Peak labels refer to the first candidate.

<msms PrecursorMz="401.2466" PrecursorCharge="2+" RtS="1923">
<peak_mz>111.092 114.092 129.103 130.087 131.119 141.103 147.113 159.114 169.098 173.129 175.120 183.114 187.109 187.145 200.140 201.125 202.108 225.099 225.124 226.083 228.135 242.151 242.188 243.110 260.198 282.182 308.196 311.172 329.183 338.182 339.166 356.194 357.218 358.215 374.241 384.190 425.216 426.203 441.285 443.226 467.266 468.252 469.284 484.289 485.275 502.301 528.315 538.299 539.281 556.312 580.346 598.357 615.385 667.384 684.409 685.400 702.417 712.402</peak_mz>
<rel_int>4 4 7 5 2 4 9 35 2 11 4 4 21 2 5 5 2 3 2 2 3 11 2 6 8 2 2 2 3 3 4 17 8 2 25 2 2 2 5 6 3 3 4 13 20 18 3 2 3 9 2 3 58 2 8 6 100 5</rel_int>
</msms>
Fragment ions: 147.113: y1, 260.198: y2, 374.241: y3, 502.301: y4, 615.385: y5, 308.196: y5(2+), 702.417: y6, 187.109: b2, 129.103: y1-H2O, 130.087: y1-NH3, 242.188: y2-H2O, 357.218: y3-NH3, 484.289: y4-H2O, 485.275: y4-NH3, 598.357: y5-NH3, 684.409: y6-H2O, 169.098: b2-H2O, 282.182: b3-H2O, 159.114: a2, 173.129: int. SL-CO, 183.114: int. SL-H2O, 200.140: int. NL-CO, 201.125: int. SL, 228.135: int. NL, 242.151: int. LQ, 243.110: int. QN, 311.172: int. SLQ-H2O, 329.183: int. SLQ, 356.194: int. LQN, 443.226: int. SLQN
ID: VSLQNLK
Probability: 0.99
PTMs: none
Formula: C35H64N10O11
Monoisotopic mass: 800.4756 Da
Mass error: +3.8 ppm
Matched intensity: 83%
Protein: Zinc finger HIT domain-containing protein 3 (ZNHIT3, Q15649)
Protein's organism: Homo sapiens
Neutral mass: 800.479 Da

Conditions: Organism: Homo sapiens. The proteins were cleaved with trypsin. Precursors were fragmented using HCD.